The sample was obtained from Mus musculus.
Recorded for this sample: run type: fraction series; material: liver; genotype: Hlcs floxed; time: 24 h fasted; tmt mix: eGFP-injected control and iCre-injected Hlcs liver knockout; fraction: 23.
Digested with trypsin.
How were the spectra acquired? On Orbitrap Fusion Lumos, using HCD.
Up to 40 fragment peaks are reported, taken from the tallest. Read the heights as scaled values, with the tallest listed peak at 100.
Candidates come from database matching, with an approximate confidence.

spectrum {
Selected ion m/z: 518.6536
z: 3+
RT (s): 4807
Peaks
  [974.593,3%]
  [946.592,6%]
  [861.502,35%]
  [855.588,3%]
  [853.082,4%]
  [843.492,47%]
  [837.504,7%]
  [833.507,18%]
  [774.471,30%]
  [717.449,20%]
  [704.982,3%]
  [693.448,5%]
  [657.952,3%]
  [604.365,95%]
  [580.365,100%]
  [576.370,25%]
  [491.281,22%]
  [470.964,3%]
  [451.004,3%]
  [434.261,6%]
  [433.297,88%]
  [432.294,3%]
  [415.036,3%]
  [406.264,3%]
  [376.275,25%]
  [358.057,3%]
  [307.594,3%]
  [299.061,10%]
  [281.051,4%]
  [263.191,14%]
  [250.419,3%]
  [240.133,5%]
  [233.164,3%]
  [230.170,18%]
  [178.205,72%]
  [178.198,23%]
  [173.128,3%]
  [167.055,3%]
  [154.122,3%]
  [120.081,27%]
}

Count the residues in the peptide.
A total of 11 residues.

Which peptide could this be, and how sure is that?
(+229.16)-GFGLLGSIFGK(+229.16) - confident, 99%

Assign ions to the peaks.
120.081: immonium F; 230.170: tag ion; 376.275: y1; 406.264: a2; 433.297: y2; 434.261: b2; 491.281: b3; 576.370: a4; 580.365: y3; 604.365: b4; 693.448: y4; 717.449: b5; 774.471: b6; 833.507: a7; 837.504: y6; 843.492: b7-H2O; 861.502: b7; 946.592: a8; 974.593: b8